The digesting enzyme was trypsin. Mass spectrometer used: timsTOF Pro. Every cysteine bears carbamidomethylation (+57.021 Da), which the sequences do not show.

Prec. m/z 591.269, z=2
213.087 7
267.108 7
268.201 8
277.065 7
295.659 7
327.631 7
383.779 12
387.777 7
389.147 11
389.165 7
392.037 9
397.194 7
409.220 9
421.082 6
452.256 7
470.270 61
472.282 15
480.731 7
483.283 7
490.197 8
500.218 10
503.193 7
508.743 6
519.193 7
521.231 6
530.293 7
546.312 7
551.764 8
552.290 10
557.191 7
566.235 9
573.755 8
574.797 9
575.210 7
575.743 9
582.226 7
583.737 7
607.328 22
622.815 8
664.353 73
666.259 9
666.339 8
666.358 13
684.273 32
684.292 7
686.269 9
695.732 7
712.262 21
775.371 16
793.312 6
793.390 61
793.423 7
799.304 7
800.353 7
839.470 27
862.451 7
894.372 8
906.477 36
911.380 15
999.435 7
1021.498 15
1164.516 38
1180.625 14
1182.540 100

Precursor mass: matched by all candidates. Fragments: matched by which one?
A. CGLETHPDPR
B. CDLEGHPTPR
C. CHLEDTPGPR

B, which is CDLEGHPTPR.

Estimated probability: 99%
Peaks accounted for: 470.270 [y4], 607.328 [y5], 664.353 [y6], 793.390 [y7], 397.194 [y7(2+)], 906.477 [y8], 1021.498 [y9], 389.147 [b3], 575.210 [b5], 712.262 [b6], 452.256 [y4-H2O], 775.371 [y7-H2O], 684.273 [a6]